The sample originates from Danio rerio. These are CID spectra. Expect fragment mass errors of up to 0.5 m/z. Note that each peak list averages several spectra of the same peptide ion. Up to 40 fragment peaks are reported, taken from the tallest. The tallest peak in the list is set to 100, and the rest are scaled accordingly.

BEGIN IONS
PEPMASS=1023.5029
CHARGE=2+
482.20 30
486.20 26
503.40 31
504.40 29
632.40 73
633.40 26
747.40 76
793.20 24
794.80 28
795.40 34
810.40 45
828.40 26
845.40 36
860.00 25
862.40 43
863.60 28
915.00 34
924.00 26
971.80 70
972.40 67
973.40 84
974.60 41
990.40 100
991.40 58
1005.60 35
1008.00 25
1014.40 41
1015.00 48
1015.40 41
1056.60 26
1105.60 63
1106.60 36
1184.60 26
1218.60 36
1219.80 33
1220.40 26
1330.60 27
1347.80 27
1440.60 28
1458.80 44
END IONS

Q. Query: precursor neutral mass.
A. The value is 2044.991 Da, the product of (m/z − 1.00728) and 2.

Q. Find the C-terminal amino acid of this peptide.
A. Lysine (K)

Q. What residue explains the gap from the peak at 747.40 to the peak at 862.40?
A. The spacing of 115.00 matches aspartate (D), whose residue mass is 115.03.

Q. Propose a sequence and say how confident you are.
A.
  SLQEIQELDQDDESLRK, probability 0.99

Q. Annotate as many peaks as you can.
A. 503.40 y_4, 632.40 y_5, 747.40 y_6, 862.40 y_7, 990.40 y_8, 1105.60 y_9, 1218.60 y_10, 1347.80 y_11, 794.80 y_13++, 828.40 b_7, 1056.60 b_9, 1184.60 b_10, 1330.60 y_11-NH3, 810.40 b_7-H2O, 1014.40 precursor-H2O++, 633.40 y_5 isotope, 863.60 y_7 isotope, 991.40 y_8 isotope, 1106.60 y_9 isotope

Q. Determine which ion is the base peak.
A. What appears at m/z 990.40 is y_8, namely the last 8 residues (QDDESLRK), charge 1+.

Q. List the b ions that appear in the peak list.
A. b7, b9 and b10.

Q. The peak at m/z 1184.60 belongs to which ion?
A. The annotation at m/z 1184.60 is b_10, which stands for the first 10 residues (SLQEIQELDQ), charge 1+.